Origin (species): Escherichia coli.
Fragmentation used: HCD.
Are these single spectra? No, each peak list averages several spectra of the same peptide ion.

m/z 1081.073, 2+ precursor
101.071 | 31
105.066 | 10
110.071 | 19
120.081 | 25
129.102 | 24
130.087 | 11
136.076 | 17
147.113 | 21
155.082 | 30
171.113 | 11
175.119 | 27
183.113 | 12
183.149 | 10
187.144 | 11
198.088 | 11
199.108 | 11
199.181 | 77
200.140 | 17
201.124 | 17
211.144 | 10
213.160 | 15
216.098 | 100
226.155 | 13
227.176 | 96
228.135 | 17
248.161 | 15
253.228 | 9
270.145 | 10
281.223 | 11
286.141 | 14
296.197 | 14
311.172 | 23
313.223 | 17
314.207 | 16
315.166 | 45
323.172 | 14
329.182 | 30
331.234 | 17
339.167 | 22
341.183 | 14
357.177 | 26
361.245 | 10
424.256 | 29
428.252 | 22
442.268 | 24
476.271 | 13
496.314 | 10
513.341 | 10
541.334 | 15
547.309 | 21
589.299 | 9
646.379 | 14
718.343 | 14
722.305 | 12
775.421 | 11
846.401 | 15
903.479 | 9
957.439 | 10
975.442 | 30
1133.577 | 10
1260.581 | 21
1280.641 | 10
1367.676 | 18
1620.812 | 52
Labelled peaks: 147.113 y1, 248.161 y2, 361.245 y3, 476.271 y4, 547.309 y5, 646.379 y6, 775.421 y7, 903.479 y8, 1133.577 y10, 1280.641 y11, 1367.676 y12, 1620.812 y15, 227.176 b2, 314.207 b3, 442.268 b4, 541.334 b5, 129.102 y1-18, 130.087 y1-17, 296.197 b3-18, 424.256 b4-18, 199.181 a2, 513.341 a5, 286.141 int VAD, 311.172 int LSQ-18, 315.166 int SQV, 329.182 int LSQ, 339.167 int QEV-18, 341.183 int PGVS, 357.177 int QEV, 428.252 int LSQV, 589.299 int PGVSFT, 101.071 imm Q, 120.081 imm F
Top candidate: LLSQVPGVSFTEQEVADLTK
Est. probability: 99%
Modifications: none
From protein: Malate dehydrogenase (mdh, P61889)
Protein's organism: Escherichia coli
Order not fixed by the main ion series: P6-V8, T11-E12